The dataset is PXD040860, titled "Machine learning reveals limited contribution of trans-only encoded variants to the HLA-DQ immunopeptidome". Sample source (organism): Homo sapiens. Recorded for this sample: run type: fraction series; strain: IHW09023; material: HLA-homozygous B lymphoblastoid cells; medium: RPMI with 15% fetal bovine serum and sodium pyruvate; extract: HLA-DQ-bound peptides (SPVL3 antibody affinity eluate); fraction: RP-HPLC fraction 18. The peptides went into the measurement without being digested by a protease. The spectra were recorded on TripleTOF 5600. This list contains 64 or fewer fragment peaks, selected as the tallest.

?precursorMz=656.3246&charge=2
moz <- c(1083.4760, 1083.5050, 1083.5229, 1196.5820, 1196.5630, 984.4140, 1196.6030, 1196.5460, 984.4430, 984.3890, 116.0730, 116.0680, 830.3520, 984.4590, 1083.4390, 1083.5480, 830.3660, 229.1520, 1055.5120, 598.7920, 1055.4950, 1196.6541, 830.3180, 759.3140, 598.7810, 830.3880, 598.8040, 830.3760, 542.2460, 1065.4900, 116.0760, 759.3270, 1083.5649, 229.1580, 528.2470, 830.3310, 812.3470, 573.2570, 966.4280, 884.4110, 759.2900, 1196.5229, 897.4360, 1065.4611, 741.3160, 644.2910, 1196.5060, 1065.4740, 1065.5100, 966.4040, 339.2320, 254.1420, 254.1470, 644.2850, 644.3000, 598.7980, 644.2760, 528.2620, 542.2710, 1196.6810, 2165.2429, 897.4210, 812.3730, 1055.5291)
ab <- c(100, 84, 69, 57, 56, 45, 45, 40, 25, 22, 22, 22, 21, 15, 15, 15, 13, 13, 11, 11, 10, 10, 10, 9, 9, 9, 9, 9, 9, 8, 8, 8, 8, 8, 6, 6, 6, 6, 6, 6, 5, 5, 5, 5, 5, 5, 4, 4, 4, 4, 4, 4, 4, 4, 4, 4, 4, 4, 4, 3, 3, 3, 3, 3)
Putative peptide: KEGEEADAPGVIP [99%]
Modifications: none | Molecular formula: C56H90N14O22 | Bonds covered: 7 of 12 | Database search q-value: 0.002 | Protein: CD99 antigen (CD99, P14209) | Measured neutral mass: 1310.635 Da | Order not fixed by the main ion series: K1-E5, P9-G10
Peak assignments:
116.0730	y1+
229.1520	y2+
254.1470	internal PGV
542.2460	b11++
573.2570	b5+
598.7920	b12++
644.2910	b6+
741.3160	b7-H2O+
759.3140	b7+
812.3470	b8-H2O+
830.3520	b8+
966.4280	b10-H2O+
984.4140	b10+
1055.4950	a11+
1065.4900	b11-H2O+
1083.5050	b11+
1196.5820	b12+